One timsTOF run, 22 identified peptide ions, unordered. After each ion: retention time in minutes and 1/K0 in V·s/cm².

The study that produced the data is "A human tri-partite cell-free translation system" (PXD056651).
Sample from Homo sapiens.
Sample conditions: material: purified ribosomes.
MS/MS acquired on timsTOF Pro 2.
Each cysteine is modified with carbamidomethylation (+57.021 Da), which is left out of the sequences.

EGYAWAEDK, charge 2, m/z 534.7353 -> 1/K0 0.850, RT 35.5 min
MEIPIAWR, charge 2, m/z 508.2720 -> 1/K0 0.809, RT 81.5 min
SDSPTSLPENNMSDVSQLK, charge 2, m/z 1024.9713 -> 1/K0 1.180, RT 62.1 min
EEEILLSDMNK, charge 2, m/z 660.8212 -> 1/K0 0.955, RT 61.4 min
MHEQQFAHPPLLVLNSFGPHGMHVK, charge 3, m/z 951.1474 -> 1/K0 1.128, RT 73.4 min
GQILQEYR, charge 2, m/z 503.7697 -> 1/K0 0.832, RT 35.7 min
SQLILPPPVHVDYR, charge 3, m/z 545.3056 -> 1/K0 0.821, RT 74.7 min
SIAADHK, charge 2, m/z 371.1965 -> 1/K0 0.715, RT 6.4 min
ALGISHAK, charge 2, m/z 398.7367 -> 1/K0 0.774, RT 12.6 min
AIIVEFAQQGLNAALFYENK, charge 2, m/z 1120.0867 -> 1/K0 1.340, RT 104.4 min
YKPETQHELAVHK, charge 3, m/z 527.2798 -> 1/K0 0.798, RT 14.7 min
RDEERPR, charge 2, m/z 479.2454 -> 1/K0 0.775, RT 2.6 min
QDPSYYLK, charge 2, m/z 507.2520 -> 1/K0 0.844, RT 40.3 min
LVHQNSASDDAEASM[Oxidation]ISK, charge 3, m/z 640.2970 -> 1/K0 0.827, RT 20.5 min
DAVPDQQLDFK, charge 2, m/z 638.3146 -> 1/K0 0.937, RT 56.2 min
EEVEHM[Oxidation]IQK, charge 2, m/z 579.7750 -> 1/K0 0.865, RT 12.0 min
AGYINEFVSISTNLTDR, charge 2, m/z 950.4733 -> 1/K0 1.159, RT 96.3 min
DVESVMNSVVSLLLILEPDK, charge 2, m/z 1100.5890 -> 1/K0 1.209, RT 107.6 min
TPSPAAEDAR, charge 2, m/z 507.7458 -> 1/K0 0.822, RT 13.6 min
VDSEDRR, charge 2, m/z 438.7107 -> 1/K0 0.762, RT 2.2 min
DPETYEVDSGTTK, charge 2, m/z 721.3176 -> 1/K0 0.950, RT 28.7 min
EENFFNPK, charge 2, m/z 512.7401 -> 1/K0 0.845, RT 44.8 min